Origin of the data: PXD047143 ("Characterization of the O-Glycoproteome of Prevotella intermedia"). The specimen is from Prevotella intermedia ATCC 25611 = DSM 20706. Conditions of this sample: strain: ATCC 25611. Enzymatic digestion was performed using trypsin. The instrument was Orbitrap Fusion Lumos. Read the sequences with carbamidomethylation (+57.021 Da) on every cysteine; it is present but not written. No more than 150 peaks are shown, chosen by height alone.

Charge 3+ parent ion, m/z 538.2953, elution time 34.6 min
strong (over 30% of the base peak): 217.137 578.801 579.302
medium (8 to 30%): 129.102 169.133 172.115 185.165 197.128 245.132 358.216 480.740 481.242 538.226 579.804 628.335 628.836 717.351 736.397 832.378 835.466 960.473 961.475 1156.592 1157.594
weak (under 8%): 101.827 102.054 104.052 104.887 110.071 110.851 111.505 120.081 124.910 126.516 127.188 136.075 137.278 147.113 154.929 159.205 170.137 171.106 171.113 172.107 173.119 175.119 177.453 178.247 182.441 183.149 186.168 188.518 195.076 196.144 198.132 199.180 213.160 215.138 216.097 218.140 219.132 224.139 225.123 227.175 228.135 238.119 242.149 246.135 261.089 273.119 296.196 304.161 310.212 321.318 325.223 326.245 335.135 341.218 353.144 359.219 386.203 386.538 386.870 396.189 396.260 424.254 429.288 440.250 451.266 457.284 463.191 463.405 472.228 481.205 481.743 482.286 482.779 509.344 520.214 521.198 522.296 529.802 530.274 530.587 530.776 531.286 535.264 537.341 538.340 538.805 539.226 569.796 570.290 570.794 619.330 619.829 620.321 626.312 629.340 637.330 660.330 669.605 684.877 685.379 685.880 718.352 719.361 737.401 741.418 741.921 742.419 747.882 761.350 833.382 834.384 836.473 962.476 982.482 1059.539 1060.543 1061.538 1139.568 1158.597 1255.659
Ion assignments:
m/z 175.119: y1
m/z 304.161: y2
m/z 531.286: y4
m/z 660.330: y5
m/z 717.351: y6
m/z 832.378: y7
m/z 960.473: y8
m/z 480.740: y8++
m/z 1059.539: y9
m/z 530.274: y9++
m/z 1156.592: y10
m/z 578.801: y10++
m/z 1255.659: y11
m/z 628.335: y11++
m/z 684.877: y12++
m/z 741.418: y13++
m/z 245.132: b2
m/z 358.216: b3
m/z 457.284: b4
m/z 472.228: y8-NH3++
m/z 1139.568: y10-NH3
m/z 569.796: y10-H2O++
m/z 570.290: y10-NH3++
m/z 619.330: y11-H2O++
m/z 440.250: b8-NH3++
m/z 217.137: a2
m/z 429.288: a4
m/z 169.133: internal VP-CO
m/z 185.165: internal IV-CO
m/z 197.128: internal VP
m/z 199.180: internal II-CO
m/z 213.160: internal IV
m/z 227.175: internal II
m/z 228.135: internal NI
m/z 296.196: internal VPV
m/z 310.212: internal IVP
m/z 325.223: internal PVK
m/z 326.245: internal IIV
m/z 626.312: internal PVKDGE
m/z 102.054: E immonium
m/z 104.052: M immonium
m/z 170.137: internal VP-CO isotope
m/z 186.168: internal IV-CO isotope
m/z 198.132: internal VP isotope
m/z 218.140: a2 isotope
m/z 246.135: b2 isotope
m/z 359.219: b3 isotope
m/z 481.242: y8++ isotope
m/z 481.743: y8++ 2nd isotope
m/z 530.776: y9++ isotope
m/z 570.794: y10-NH3++ isotope
m/z 579.302: y10++ isotope
m/z 579.804: y10++ 2nd isotope
m/z 619.829: y11-H2O++ isotope
m/z 628.836: y11++ isotope
m/z 629.340: y11++ 2nd isotope
m/z 685.379: y12++ isotope
m/z 685.880: y12++ 2nd isotope
m/z 718.352: y6 isotope
m/z 719.361: y6 2nd isotope
m/z 741.921: y13++ isotope
m/z 742.419: y13++ 2nd isotope
m/z 833.382: y7 isotope
m/z 834.384: y7 2nd isotope
m/z 961.475: y8 isotope
m/z 962.476: y8 2nd isotope
m/z 1060.543: y9 isotope
m/z 1061.538: y9 2nd isotope
m/z 1157.594: y10 isotope
m/z 1158.597: y10 2nd isotope
Call: MIIVPVKDGENIER
Confidence: 99%
Modifications: none; Molecular formula: C70H121N19O22S; Calculated mass: 1611.8654 Da; Explained intensity: 81%; Bond coverage: 12 of 13; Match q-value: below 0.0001; Species: Prevotella intermedia